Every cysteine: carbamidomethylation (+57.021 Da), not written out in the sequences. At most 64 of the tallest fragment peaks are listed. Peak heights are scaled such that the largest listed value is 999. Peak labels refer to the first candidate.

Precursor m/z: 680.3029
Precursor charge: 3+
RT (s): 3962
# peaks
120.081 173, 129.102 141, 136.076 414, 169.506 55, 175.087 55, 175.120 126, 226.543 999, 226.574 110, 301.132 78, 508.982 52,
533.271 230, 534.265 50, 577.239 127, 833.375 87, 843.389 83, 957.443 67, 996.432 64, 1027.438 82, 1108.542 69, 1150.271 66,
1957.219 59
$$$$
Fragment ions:
m/z 175.120: y1
m/z 533.271: y5
m/z 843.389: y7
m/z 957.443: y8
m/z 301.132: b2
m/z 577.239: b4
m/z 1027.438: y9-NH3
m/z 120.081: imm(F)
m/z 136.076: imm(Y)
Leading candidate: HYEFPTGYSNYFSAAER - 90%
PTMs: none; Theoretical neutral mass: 2037.8857 Da; Precursor mass error: +0.6 ppm; Intensity explained: 43%; Backbone bonds with an ion: 6 of 16; Order not fixed by the main ion series: H1-Y2, E3-F4, P5-S9, Y11-F12, S13-E16

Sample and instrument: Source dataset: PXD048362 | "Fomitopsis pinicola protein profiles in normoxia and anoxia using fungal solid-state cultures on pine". organism=Fomitopsis pinicola. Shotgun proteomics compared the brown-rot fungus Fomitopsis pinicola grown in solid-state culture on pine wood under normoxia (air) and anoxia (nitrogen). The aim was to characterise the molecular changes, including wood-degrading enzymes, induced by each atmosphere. Proteins were digested with trypsin. Instrument | Orbitrap Exploris 480.